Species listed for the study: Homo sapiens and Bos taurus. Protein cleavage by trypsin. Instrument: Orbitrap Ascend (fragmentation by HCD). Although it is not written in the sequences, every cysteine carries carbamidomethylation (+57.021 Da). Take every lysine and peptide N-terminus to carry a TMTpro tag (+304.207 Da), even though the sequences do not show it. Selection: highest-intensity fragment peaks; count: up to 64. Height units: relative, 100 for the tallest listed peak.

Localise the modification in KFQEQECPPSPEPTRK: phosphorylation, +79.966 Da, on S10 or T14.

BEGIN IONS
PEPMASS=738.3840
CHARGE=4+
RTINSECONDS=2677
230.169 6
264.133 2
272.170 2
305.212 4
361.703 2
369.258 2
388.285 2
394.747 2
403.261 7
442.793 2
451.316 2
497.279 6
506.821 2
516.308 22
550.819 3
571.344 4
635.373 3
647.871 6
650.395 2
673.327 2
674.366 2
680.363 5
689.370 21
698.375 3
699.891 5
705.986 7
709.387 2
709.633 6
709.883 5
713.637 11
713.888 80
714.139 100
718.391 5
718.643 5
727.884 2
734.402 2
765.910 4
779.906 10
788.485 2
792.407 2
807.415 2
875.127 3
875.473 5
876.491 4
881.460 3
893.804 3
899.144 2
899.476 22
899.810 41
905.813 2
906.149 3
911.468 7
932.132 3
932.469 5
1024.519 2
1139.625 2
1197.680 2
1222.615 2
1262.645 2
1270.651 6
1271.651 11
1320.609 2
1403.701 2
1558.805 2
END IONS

Compatible with y4(2+) at 403.261 and y6(2+) at 516.308: S10. Not compatible: T14. Answer: S10 (KFQEQECPPS(+79.97)PEPTRK).

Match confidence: secure
Interpreted peaks:
305.21 cleaved tag
369.26 b1(2+)
394.75 y4-17(2+)
403.26 y4(2+)
442.79 b2(2+)
451.32 y1
506.82 b3(2+)
516.31 y6(2+)
550.82 y7-98(2+)
571.34 b4(2+)
635.37 b5(2+)
647.87 y9-98(2+)
699.89 b6(2+)
713.89 parent-98(4+)
714.14 parent-98(4+)+i
727.88 y10-98(2+)
779.91 b7(2+)
788.49 y4-17
792.41 y11-98(2+)
911.47 b10-98(2+)
1024.52 b12-98(2+)
1197.68 y8-98
1558.81 b7